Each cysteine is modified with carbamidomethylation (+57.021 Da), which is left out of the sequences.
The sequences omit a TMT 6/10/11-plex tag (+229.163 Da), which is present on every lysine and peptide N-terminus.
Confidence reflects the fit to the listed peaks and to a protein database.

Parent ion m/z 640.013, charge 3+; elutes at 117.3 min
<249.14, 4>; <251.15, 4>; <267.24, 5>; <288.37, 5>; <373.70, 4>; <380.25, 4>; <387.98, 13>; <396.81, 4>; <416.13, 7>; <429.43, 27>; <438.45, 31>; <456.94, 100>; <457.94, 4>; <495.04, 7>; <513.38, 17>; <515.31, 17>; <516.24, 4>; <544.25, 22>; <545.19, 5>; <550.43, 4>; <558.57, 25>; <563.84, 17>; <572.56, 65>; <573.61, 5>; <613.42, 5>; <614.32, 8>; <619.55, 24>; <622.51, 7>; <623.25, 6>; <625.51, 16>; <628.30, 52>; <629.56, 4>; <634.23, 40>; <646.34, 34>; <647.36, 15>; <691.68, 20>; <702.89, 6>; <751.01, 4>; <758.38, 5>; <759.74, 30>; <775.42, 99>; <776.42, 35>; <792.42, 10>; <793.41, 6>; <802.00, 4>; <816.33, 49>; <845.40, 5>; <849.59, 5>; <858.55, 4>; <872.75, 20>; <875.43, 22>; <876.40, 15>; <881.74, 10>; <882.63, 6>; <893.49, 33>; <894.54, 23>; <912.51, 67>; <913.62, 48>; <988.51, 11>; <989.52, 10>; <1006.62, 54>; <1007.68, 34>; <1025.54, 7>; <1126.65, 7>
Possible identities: {"WQFTTLHEMNLIR": "99%"}
Mods: only the fixed ones
Explained intensity: 72%
Bond coverage: 12 of 12
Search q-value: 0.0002
Protein match: leucine--tRNA ligase (PAPYR_1880, A0ABQ8URH5)
Taxon: Paratrimastix pyriformis
Neutral mass: 1917.017 Da
Ions assigned: b1 (416.13), y7^2 (456.94), y8^2 (513.38), y4 (515.31), b2 (544.25), b2 iso1 (545.19), b7^2 (572.56), y10^2 (614.32), prec-H2O^3 (634.23), y5 (646.34), y5 iso1 (647.36), y6-NH3 (758.38), b10^2 (759.74), y6 (775.42), y6 iso1 (776.42), b4 (792.42), b4 iso1 (793.41), b11^2 (816.33), b12^2 (872.75), b5-H2O (875.43), b5-H2O iso1 (876.40), b5 (893.49), b5 iso1 (894.54), y7 (912.51), y7 iso1 (913.62), b6-H2O (988.51), b6 (1006.62), b6 iso1 (1007.68), y8 (1025.54), y9 (1126.65)

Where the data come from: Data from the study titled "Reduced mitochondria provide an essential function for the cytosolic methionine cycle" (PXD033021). Organism of origin: Paratrimastix pyriformis. Sample conditions: material: cells; tmt channels: differential centrifugation subcellular fractions (LOPIT). Proteins were digested with trypsin. For these measurements the instrument was Orbitrap Fusion and fragmentation was done by CID. Fragment m/z values are accurate only to about 0.5.